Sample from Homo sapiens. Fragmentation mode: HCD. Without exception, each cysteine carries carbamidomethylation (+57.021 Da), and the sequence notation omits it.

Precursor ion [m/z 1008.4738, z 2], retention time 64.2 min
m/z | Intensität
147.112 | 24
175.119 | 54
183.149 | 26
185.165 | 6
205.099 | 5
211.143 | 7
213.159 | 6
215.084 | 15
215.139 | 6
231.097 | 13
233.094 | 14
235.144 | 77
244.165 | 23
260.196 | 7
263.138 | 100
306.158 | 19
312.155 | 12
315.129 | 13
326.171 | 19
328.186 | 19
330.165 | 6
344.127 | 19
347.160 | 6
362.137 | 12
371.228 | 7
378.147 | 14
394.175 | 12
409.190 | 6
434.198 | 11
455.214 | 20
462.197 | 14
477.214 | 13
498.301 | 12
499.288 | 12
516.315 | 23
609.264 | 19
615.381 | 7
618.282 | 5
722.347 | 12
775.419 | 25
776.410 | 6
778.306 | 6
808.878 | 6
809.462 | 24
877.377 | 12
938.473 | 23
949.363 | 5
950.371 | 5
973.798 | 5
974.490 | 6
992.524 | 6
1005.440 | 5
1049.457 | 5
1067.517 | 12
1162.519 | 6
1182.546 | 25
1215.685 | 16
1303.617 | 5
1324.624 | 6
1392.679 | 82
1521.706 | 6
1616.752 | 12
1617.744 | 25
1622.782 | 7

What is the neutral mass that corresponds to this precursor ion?
2014.933 Da, i.e. (m/z − 1.00728) × 2.

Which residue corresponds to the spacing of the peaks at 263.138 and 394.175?
Spacing 131.037 -> methionine (M), residue mass 131.040.

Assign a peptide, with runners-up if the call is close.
{"VYMTEPIDEYCVQQLK": 0.99}

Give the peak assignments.
147.112  y1
260.196  y2
516.315  y4
615.381  y5
775.419  y6
938.473  y7
1067.517  y8
1182.546  y9
1392.679  y11
1622.782  y13
263.138  b2
394.175  b3
371.228  y3-NH3
498.301  y4-H2O
499.288  y4-NH3
477.214  b4-H2O
235.144  a2
183.149  internal-PI-CO
205.099  internal-MT-CO
211.143  internal-PI
215.084  internal-MT-H2O
231.097  internal-TE
233.094  internal-MT
326.171  internal-PID
344.127  internal-MTE-H2O
362.137  internal-MTE
455.214  internal-EPID
778.306  internal-PIDEYC

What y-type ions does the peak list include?
y1, y2, y4, y5, y6, y7, y8, y9, y11 and y13.

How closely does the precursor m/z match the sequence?
Since the calculated m/z is 1008.4763, the error works out to -2.5 ppm.

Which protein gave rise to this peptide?
Heat shock protein HSP 90-beta (HSP90AB1, P08238), residues 511 to 526 (shared; other genes: 1).